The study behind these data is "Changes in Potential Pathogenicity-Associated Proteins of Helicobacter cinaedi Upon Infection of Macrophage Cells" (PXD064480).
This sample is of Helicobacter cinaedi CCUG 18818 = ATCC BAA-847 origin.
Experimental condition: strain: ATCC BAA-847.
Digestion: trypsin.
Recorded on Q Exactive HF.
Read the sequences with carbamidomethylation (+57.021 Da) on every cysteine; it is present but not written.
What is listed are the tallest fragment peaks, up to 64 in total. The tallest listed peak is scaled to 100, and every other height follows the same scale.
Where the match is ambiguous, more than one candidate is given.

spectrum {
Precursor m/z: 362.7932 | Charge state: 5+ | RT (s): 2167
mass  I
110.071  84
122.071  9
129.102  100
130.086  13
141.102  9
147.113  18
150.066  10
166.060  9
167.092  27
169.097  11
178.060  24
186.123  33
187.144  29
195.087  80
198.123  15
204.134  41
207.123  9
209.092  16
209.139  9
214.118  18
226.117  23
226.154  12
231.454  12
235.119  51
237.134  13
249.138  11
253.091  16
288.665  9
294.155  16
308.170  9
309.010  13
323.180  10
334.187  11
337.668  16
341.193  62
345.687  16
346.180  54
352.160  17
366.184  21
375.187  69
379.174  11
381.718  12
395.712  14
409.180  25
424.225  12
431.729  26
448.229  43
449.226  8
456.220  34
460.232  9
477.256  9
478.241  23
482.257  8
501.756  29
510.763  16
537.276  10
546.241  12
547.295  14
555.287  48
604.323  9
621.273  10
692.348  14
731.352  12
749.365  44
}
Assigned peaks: 110.071 H immonium; 129.102 y1-H2O+; 130.086 y1-NH3+; 147.113 y1+; 167.092 int GH-CO; 186.123 y2-H2O+; 195.087 int GH; 204.134 y2+; 207.123 int PH-CO; 209.139 int HV-CO; 226.117 b2-NH3+; 226.154 int KP; 231.454 y6+++; 235.119 int PH; 237.134 int HV; 253.091 int DH; 288.665 b5++; 294.155 int GHV; 308.170 int IGH; 323.180 y3-H2O+; 334.187 int PHV; 337.668 b6-NH3++; 341.193 y3+; 346.180 b6++; 352.160 int HVN(+0.98); 366.184 y7-H2O++; 375.187 y7++; 395.712 b7++; 409.180 int GHVD; 424.225 b8++; 431.729 y8++; 456.220 y4+; 460.232 b4-NH3+; 477.256 b4+; 482.257 y9++; 501.756 y10-H2O++; 510.763 y10++; 537.276 y5-H2O+; 555.287 y5+; 692.348 y6+; 731.352 y7-H2O+; 749.365 y7+
Possible sequences:
* NKPHVN(+0.98)VGTIGHVDHGK (confidence 0.75)
* N(+0.98)KPHVNVGTIGHVDHGK (confidence 0.20)
These differ only in where the modification sits.
Species: Helicobacter cinaedi | Measured neutral mass: 1808.930 Da